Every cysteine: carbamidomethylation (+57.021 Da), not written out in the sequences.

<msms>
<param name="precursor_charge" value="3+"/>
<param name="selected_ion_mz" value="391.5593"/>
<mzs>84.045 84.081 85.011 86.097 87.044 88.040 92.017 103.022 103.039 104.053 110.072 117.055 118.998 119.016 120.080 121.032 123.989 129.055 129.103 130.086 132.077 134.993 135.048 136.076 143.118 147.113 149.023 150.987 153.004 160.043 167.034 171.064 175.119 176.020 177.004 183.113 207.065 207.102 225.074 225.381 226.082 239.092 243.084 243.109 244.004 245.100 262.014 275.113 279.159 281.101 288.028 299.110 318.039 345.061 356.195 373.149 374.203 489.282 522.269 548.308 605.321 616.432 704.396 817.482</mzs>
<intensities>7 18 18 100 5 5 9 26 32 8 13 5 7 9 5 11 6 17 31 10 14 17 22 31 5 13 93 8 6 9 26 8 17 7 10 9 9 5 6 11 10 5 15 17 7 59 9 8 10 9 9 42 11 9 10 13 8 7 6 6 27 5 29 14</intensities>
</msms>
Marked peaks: 147.113 y1; 548.308 y5; 605.321 y6; 704.396 y7; 817.482 y8; 356.195 b3; 129.103 y1-H2O; 130.086 y1-NH3; 84.045 Imm-E-H2O; 84.081 Imm-K-NH3; 86.097 Imm-L/I
Proposed sequence: INQLVGSKGEK, secure
PTMs: none | Molecular formula: C50H89N15O17 | Calculated mass: 1171.6561 Da | Share of listed intensity explained: 26% | Bond coverage: 5 of 10 | Order not fixed by the main ion series: I1-Q3, S7-E10

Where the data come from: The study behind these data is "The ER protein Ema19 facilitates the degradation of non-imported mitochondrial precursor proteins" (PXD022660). Organisms in this study: Chlamydomonas reinhardtii and Saccharomyces cerevisiae. Sample conditions: material: cell lysate; medium: full medium with 2% glucose; extract: GFP-Trap co-immunoprecipitation, on-bead tryptic digest. The sample was digested using trypsin. The experiment used Q Exactive HF as its mass spectrometer. Charge deconvolution was applied to those fragments whose charge was readable.